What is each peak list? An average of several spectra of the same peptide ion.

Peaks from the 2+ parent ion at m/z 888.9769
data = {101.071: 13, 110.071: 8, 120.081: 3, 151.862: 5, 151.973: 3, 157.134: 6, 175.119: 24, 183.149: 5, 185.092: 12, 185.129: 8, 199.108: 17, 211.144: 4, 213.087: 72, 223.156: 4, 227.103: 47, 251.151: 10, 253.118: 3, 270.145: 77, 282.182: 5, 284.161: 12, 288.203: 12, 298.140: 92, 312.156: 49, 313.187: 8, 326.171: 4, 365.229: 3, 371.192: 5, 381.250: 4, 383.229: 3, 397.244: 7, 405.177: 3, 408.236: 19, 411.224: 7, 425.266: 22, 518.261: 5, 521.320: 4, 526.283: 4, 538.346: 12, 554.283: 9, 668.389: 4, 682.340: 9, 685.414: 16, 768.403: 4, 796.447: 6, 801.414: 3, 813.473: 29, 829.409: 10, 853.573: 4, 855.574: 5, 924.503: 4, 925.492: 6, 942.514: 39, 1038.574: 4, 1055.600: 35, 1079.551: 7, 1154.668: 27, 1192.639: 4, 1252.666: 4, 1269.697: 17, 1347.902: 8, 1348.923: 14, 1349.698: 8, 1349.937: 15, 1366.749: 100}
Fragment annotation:
- y1 +R, 175.119
- y2 +L, 288.203
- y3 +H, 425.266
- y4 +I, 538.346
- y5 +F, 685.414
- y6 +Q, 813.473
- y7 +E, 942.514
- y8 +L, 1055.600
- y9 +V, 1154.668
- y10 +D, 1269.697
- y11 +P, 1366.749
- y3-NH3, 408.236
- y4-NH3, 521.320
- y5-NH3, 668.389
- y6-NH3, 796.447
- y7-H2O, 924.503
- y7-NH3, 925.492
- y8-NH3, 1038.574
- y10-NH3, 1252.666
- LP-CO internal, 183.149
- PD-CO internal, 185.092
- LP internal, 211.144
- PD internal, 213.087
- IH-CO internal, 223.156
- IH internal, 251.151
- PDV internal, 312.156
- LPD internal, 326.171
- LEQ internal, 371.192
- EQF internal, 405.177
- LEQF internal, 518.261
- QFIH internal, 526.283
- PDVLE internal, 554.283
- PDVLEQ internal, 682.340
- imm Q, 101.071
- imm H, 110.071
- imm F, 120.081
Interpretation: (bio)-ALPDVLEQFIHLR (prob. 99%)
Modified residues: biotinylation on the N-terminus
Formula: C82H129N21O21S
Theoretical neutral mass: 1775.9393 Da
Explained intensity: 61%
Bond coverage: 11 of 12
Taxon: Escherichia coli

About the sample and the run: Species: Escherichia coli. How were the ions fragmented? By HCD.